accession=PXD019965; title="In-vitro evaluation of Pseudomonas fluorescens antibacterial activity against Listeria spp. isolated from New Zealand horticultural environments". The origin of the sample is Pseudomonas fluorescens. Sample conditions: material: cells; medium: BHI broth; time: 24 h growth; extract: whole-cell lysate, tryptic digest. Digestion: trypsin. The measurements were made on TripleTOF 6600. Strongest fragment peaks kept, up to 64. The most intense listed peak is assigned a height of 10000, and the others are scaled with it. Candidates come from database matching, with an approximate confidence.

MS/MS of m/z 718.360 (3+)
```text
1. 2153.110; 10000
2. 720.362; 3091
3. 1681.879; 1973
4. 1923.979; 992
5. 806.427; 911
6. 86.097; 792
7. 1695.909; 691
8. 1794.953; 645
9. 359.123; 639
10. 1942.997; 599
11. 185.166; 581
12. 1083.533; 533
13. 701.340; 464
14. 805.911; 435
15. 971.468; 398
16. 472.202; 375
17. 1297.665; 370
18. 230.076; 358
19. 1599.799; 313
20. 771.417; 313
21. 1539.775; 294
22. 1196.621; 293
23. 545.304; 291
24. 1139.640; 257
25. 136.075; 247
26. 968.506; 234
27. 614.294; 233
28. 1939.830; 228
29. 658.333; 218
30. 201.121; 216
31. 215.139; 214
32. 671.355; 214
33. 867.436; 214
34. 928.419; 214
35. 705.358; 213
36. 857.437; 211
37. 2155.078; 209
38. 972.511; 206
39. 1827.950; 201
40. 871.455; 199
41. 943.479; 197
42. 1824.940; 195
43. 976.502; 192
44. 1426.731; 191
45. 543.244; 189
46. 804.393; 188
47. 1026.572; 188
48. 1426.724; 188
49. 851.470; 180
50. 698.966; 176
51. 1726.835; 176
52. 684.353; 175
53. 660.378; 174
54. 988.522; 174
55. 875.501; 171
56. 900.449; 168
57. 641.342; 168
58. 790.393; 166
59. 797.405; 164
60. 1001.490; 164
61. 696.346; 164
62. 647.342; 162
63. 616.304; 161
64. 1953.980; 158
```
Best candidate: NDELAALETLDTGKAFSETK
Estimated confidence: 99%
Other contenders: -
Modified residues: none | Formula: C92H149N23O36 | Explained intensity: 25% | Protein match: Betaine aldehyde dehydrogenase (betB, Q3K5H4) | Observed mass: 2152.058 Da | Order not shown by the fragments: N1-D2, T12-K20
Fragment assignments:
y9	968.506
y10	1083.533
y11	1196.621
y12	1297.665
y13	1426.724
y14	1539.775
y15²⁺	805.911
y16	1681.879
y17	1794.953
y18	1923.979
b2	230.076
b3	359.123
b4	472.202
b5	543.244
y15-NH3²⁺	797.405
Imm-L/I	86.097